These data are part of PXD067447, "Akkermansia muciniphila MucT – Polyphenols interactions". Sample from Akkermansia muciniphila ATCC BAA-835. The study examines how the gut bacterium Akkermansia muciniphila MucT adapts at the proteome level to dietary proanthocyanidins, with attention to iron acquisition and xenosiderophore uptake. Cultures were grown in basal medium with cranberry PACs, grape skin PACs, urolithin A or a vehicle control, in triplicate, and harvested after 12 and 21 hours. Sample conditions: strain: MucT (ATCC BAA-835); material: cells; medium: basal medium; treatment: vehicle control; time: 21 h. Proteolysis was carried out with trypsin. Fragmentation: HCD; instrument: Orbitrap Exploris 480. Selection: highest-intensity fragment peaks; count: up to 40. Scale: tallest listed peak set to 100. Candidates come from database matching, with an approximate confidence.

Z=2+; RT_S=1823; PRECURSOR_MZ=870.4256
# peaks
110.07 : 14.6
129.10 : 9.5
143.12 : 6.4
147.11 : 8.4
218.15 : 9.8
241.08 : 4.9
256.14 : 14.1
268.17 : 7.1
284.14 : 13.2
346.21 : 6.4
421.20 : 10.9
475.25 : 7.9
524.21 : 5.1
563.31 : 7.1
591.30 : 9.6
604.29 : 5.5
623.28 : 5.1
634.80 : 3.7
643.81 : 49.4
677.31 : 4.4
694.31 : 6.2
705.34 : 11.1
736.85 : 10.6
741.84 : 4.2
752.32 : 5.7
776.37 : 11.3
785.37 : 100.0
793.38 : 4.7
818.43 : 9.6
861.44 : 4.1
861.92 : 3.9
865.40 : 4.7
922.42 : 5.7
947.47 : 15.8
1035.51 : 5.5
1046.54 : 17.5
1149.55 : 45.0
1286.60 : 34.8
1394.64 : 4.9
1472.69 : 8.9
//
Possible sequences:
- GLPWHCVELTEEQAK (confident, 99%)
Calculated monoisotopic mass: 1738.8349 Da
Precursor error: +1.0 ppm
Matched intensity: 97%
Backbone bonds with an ion: 13 of 14
From protein: Saccharopine dehydrogenase (Amuc_0148, B2ULU8)
Observed mass: 1738.837 Da
Order taken from the database: G1-L2
Fragment annotation: 110.07 (H immonium), 129.10 (y1-H2O), 143.12 (a2), 147.11 (y1), 218.15 (y2), 241.08 (int. HC), 256.14 (int. PW-CO), 268.17 (b3), 284.14 (int. PW), 346.21 (y3), 421.20 (int. PWH), 475.25 (y4), 524.21 (int. PWHC), 563.31 (a5), 591.30 (b5), 604.29 (y5), 623.28 (int. PWHCV), 634.80 (y11-H2O^2+), 643.81 (y11^2+), 694.31 (b6), 705.34 (y6), 736.85 (y12^2+), 752.32 (int. PWHCVE), 776.37 (y13-H2O^2+), 785.37 (y13^2+), 793.38 (b7), 818.43 (y7), 861.92 (prec-NH3^2+), 922.42 (b8), 947.47 (y8), 1035.51 (b9), 1046.54 (y9), 1149.55 (y10), 1286.60 (y11), 1394.64 (b12), 1472.69 (y12)